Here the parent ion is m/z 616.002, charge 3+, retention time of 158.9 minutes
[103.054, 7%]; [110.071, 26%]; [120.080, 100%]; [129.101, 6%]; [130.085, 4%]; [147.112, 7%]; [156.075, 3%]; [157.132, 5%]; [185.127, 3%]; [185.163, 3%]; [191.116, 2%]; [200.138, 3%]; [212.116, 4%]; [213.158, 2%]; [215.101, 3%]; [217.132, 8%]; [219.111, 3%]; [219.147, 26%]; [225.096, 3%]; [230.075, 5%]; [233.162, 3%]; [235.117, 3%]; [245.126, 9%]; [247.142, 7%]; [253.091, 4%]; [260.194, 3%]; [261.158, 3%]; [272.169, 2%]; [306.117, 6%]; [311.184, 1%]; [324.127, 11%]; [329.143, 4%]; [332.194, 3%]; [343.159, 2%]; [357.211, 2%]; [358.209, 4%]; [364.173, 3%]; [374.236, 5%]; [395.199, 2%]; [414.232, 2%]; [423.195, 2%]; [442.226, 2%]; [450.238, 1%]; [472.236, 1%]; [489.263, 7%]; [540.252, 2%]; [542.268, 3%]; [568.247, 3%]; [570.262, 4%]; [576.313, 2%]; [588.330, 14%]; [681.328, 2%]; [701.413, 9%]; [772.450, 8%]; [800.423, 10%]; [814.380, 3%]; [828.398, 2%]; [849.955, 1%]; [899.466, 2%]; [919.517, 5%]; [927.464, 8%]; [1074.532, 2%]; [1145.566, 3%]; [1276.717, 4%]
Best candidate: FVADHPFLFAIVDNLK (prob. 99%)
PTMs: none; Elemental formula: C90H132N20O22; Calculated monoisotopic mass: 1844.9825 Da; Share of listed intensity explained: 89%; Observed mass: 1844.984 Da; Order not shown by the fragments: A3-H5, P6-F7
Peak labels: immonium F 120.08; a2+ 219.15; immonium H 110.07; y5+ 588.33; ADH internal 324.13; y14++ 800.42; PF internal 245.13; y6+ 701.41; PF-CO internal 217.13; y7+ 772.45; b8+ 927.46; y4+ 489.26; y1+ 147.11; b2+ 247.14; y1-H2O+ 129.10; y8+ 919.52; y3+ 374.24; AI-CO internal 157.13; DN internal 230.08; VDN internal 329.14; b5+ 570.26; DH internal 253.09; y11+ 1276.72; y1-NH3+ 130.09; PFL internal 358.21; HP internal 235.12; a5+ 542.27; b10+ 1145.57; y2+ 260.19; FL internal 261.16; b7+ 814.38; FA internal 219.11; FL-CO internal 233.16; IV-CO internal 185.16; DH-CO internal 225.10; LFA internal 332.19; VD internal 215.10; AI internal 185.13; IVDN internal 442.23; b9+ 1074.53; a8+ 899.47; y3-NH3+ 357.21; PFLFA internal 576.31; FA-CO internal 191.12; VADH internal 423.20; DNL internal 343.16; IV internal 213.16; y4-NH3+ 472.24; y15++ 849.96

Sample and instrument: Source species: Brugia malayi. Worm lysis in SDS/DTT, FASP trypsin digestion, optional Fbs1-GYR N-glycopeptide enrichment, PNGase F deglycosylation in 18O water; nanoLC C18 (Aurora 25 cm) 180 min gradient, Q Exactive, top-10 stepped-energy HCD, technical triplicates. Conditions of this sample: material: microfilariae; time: microfilariae; treatment: PNGase F deglycosylation in 18O water; extract: total tryptic peptides (no enrichment). Proteins were proteolysed with trypsin. These are HCD spectra acquired on Q Exactive.